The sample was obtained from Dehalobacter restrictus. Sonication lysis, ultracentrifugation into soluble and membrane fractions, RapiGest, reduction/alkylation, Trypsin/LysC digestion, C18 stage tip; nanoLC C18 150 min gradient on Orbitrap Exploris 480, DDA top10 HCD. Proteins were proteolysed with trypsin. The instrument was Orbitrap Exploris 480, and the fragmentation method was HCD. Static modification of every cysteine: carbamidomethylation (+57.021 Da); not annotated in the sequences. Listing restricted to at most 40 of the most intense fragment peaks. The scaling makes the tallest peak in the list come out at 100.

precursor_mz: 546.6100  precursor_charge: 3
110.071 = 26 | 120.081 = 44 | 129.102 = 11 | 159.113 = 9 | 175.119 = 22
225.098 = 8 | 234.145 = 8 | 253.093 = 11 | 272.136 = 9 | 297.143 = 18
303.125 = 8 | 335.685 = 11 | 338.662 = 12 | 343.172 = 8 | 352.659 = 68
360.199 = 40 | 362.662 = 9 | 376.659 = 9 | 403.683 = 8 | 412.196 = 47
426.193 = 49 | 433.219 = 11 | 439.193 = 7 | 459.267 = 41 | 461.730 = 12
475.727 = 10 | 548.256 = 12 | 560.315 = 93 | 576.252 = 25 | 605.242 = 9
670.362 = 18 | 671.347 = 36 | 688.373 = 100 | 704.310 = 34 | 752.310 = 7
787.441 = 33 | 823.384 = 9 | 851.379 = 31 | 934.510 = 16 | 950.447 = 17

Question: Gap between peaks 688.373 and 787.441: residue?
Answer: The two peaks differ by 99.068; this matches valine (V), residue mass 99.068.

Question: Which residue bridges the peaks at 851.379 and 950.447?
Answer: The gap is 99.068, which matches valine (V), residue mass 99.068.

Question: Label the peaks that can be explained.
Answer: 175.119 (y1), 360.199 (y3), 459.267 (y4), 560.315 (y5), 688.373 (y6), 787.441 (y7), 934.510 (y8), 439.193 (b4), 576.252 (b5), 704.310 (b6), 352.659 (b6^2+), 851.379 (b7), 426.193 (b7^2+), 950.447 (b8), 475.727 (b8^2+), 272.136 (y2-17), 343.172 (y3-17), 670.362 (y6-18), 671.347 (y6-17), 335.685 (y6-18^2+), 159.113 (a2), 548.256 (a5), 823.384 (a7), 225.098 (SH internal), 253.093 (HD internal), 110.071 (immonium H), 120.081 (immonium F)

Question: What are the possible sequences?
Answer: VSHDHQFVQTVANR, confident, 99%

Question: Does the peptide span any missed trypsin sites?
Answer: None.

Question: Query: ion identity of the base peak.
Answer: m/z 688.373 represents y6, namely the last 6 residues (QTVANR), charge 1+.

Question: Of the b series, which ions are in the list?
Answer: b4, b5, b6, b7 and b8.

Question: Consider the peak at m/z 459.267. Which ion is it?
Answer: The annotation at m/z 459.267 is y4, which stands for the last 4 residues (VANR), charge 1+.